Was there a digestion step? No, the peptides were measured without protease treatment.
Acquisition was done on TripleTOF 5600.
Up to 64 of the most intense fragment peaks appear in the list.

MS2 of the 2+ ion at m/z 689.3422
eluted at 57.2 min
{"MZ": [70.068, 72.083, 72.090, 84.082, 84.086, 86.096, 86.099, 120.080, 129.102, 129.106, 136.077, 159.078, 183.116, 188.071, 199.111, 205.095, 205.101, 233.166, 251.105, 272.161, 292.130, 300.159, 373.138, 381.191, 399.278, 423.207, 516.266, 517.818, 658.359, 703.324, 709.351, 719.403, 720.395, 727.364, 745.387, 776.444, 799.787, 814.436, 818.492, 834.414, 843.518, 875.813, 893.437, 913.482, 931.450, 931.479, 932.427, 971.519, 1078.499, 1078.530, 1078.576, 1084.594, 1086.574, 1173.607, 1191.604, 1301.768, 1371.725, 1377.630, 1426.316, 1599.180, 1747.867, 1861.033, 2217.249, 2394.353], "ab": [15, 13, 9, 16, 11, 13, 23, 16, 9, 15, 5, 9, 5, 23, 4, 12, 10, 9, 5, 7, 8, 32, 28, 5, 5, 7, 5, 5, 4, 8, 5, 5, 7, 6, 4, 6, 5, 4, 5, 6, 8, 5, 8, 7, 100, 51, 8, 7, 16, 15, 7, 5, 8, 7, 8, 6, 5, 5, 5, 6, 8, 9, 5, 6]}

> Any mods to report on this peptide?
No, none to report.

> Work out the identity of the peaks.
205.095 y1
292.130 y2
834.414 y7
931.450 y8
1078.530 y9
1191.604 y10
300.159 b3
1086.574 b10
1173.607 b11
159.078 a2
272.161 a3
70.068 immonium P
86.096 immonium L/I
120.080 immonium F

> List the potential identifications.
GELFPDRALSSW
Chance of being right: 99%

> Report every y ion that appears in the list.
y1, y2, y7, y8, y9 and y10.